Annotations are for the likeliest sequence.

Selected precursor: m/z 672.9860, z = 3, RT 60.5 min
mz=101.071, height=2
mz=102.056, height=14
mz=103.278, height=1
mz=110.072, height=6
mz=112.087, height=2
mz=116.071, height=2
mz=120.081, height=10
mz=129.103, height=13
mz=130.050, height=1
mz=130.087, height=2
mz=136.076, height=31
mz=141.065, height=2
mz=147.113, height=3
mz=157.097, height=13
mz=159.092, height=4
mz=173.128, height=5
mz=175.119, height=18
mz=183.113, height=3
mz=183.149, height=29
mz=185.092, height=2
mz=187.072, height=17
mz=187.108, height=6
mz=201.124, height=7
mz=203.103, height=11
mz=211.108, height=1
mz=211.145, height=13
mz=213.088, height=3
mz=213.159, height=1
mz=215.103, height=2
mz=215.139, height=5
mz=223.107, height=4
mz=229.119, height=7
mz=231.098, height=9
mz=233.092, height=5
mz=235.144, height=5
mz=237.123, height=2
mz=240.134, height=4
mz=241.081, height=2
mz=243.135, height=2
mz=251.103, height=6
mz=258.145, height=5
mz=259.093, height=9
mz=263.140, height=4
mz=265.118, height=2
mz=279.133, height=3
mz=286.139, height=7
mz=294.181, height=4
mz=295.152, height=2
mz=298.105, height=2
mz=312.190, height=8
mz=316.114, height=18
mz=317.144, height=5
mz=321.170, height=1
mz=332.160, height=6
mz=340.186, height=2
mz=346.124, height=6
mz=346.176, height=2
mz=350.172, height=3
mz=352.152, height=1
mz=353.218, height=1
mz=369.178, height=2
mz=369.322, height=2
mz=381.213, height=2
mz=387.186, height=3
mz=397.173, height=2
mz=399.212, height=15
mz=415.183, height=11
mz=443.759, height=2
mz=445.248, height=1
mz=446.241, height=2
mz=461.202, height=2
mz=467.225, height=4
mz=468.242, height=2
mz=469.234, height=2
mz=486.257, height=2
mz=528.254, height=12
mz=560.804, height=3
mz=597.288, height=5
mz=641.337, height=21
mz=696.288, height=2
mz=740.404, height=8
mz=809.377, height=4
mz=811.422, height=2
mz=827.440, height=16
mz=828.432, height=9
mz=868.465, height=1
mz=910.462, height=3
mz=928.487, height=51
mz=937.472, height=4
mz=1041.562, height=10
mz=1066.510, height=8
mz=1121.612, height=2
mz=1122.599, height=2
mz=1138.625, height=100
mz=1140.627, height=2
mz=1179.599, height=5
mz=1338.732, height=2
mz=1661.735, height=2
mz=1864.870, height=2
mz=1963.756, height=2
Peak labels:
Imm-Y 136.076
y1 175.119
Imm-E 102.056
a2 203.103
b2 231.098
y8 1066.510
b3 346.124
y9 1179.599
y6 809.377
y7 937.472
y3 467.225
b2-H2O 213.088
y5 696.288
y7++ 469.234
Imm-R-NH3 112.087
Top candidate: TEDVETYIEKLNDYER
Chance of being right: 99%
Modifications: none; Elemental formula: C87H133N21O34; Share of listed intensity explained: 17%; Bonds covered: 9 of 15; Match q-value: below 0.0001; Observed mass: 2015.936 Da; Order not fixed by the main ion series: T1-E2, V4-Y7, N12-D13, Y14-E15
Probable co-eluting peptide: VGEEVYSIPITSVIESHR (3+), giving b2 157.097, b3 286.139, y3 399.212, b4 415.183, y4 528.254, y5 641.337, y6 740.404, y7 827.440, y8 928.487, y9 1041.562, y10 1138.625, y12 1338.732

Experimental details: Sample details: material: cell pellet. The digestion used trypsin. Analysis was carried out on Q Exactive.